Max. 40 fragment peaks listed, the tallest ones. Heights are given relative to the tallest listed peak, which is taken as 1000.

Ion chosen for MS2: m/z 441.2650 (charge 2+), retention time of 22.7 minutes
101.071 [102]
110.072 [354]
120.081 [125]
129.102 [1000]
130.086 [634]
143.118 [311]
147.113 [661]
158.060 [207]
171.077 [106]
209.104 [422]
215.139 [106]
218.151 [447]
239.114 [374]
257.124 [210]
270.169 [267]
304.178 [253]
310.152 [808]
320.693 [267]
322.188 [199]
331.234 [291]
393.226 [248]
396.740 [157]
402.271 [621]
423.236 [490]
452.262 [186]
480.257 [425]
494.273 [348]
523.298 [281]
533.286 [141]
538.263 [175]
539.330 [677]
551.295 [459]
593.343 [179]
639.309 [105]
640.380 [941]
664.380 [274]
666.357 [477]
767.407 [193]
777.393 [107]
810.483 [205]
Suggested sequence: AGLTHALAK (0.99)
Formula: C39H68N12O11
Calculated mass: 880.5131 Da
From protein: Protein Wnt-9a (WNT9A, O14904)
Measured neutral mass: 880.515 Da
Order taken from the database: G2-L3
Peak identities: a2 (101.071), imm H (110.072), y1-H2O (129.102), y1-NH3 (130.086), y1 (147.113), int(HA) (209.104), int(LT) (215.139), y2 (218.151), int(TH) (239.114), y5(2+) (270.169), int(THA) (310.152), y6(2+) (320.693), int(HAL) (322.188), y3 (331.234), int(HALA) (393.226), y8-H2O(2+) (396.740), y4 (402.271), int(LTHA) (423.236), a5 (452.262), b5 (480.257), a6 (523.298), b6-H2O (533.286), y5 (539.330), b6 (551.295), y6 (640.380), b7 (664.380), y8 (810.483)

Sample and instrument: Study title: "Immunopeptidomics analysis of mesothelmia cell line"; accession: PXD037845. The sample was taken from Homo sapiens. Was there a digestion step? No, the peptides were measured without protease treatment. Instrument = Orbitrap Fusion.